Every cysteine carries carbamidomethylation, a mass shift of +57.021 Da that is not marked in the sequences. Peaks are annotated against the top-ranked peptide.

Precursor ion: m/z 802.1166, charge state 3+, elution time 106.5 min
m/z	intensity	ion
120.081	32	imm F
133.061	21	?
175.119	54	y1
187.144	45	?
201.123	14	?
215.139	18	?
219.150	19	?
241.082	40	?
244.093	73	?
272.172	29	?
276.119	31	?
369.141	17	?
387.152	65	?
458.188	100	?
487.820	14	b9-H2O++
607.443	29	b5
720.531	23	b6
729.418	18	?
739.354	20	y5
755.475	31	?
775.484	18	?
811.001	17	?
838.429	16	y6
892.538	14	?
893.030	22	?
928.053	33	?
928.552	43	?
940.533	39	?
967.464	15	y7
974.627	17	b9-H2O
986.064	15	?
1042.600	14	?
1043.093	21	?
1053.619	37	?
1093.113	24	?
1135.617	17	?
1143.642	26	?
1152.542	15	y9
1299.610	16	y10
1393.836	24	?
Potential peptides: {"(me2+4)-MK(me2+4)IAVIGQSLFGQEVYCQLR": "40%"}

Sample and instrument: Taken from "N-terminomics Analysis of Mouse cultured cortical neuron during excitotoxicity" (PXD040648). Sample organism: Mus musculus. The sample: strain: C57BL/6; material: primary cortical neurons (embryonic, 7 days in vitro); medium: neurobasal medium with B27; extract: N-terminal peptide enrichment (TAILS); fraction: fraction 1. The sample was digested using trypsin. The instrument in this experiment was LTQ Orbitrap; ions were fragmented by HCD.